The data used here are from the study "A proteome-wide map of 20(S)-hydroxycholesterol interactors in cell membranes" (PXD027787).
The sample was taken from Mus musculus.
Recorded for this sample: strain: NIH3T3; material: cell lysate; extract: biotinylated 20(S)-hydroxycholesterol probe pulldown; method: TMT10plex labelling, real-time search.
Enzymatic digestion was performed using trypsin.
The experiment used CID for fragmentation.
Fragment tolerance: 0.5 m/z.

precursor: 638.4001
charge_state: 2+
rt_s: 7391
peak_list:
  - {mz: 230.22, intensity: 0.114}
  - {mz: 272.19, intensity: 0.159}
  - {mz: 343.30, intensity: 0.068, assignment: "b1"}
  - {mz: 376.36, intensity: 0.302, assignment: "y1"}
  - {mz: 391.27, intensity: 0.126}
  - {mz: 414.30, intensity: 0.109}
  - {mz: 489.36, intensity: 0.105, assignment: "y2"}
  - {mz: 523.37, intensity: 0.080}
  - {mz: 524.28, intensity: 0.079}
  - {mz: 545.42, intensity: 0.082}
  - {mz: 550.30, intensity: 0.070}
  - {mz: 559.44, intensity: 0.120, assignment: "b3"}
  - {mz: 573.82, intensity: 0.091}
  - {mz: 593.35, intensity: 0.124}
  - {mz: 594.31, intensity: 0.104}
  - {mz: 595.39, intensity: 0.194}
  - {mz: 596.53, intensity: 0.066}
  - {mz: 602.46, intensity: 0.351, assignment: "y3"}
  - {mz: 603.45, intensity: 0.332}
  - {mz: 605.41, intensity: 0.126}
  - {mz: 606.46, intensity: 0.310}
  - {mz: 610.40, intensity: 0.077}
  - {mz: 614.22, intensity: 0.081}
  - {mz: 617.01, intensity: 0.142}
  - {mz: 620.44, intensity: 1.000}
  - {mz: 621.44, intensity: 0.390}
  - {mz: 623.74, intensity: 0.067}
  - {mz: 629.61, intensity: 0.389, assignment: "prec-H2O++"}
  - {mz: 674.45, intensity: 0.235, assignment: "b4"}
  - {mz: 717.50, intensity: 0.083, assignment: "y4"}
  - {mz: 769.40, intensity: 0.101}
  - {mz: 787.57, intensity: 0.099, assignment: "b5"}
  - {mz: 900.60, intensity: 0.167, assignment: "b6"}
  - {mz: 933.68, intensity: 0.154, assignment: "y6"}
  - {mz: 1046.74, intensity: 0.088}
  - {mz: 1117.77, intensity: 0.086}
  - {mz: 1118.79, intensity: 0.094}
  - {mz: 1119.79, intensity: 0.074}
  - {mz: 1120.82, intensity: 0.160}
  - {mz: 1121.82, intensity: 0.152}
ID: (tmt)-LSEDIIK(tmt) (0.98)
Intensity explained: 31%
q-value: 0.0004
Order taken from the database: S2-E3